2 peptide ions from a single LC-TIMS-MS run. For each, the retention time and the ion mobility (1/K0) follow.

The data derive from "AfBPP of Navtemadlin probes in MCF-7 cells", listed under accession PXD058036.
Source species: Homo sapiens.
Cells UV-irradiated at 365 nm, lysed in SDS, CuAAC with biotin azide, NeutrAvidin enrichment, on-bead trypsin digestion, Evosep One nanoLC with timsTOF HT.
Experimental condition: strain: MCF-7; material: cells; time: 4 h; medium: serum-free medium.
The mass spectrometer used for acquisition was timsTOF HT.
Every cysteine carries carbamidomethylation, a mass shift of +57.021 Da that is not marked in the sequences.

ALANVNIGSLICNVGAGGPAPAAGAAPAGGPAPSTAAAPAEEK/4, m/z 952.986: 17.8 min, 1/K0 1.173
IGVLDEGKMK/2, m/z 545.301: 7.6 min, 1/K0 0.906